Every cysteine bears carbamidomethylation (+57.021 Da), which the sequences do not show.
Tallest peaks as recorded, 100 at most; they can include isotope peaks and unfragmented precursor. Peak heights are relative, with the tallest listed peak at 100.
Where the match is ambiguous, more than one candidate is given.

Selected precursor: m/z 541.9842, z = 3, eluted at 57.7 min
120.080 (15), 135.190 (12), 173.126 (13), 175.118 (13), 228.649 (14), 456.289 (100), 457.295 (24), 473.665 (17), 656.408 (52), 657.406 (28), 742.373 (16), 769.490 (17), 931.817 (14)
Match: LVDVGSGGGLLSIPLAR
Match probability: 0.90
Modifications: none
Elemental formula: C72H126N20O22
Calculated mass: 1622.9356 Da
Cleavages seen: 5 of 16
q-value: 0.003
Protein: Ubiquinone biosynthesis O-methyltransferase, mitochondrial (coq-3, O18235)
Protein positions: 79-95
Species: Caenorhabditis elegans
Neutral mass: 1622.931 Da
Order not shown by the fragments: L1-G9, S12-I13, P14-A16
Assigned peaks:
456.289  y4
656.408  y6
657.406  y6 iso1
457.295  y4 iso1
769.490  y7
742.373  b9
228.649  y4++
175.118  y1

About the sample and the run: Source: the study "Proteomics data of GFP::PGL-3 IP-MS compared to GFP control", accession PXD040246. The sample was obtained from Caenorhabditis elegans. Experimental condition: material: embryos; treatment: heat stress (26 °C); extract: GFP-Trap immunoprecipitation. The peptides come from proteins digested with trypsin. Which instrument and fragmentation? Orbitrap Exploris 480 and HCD.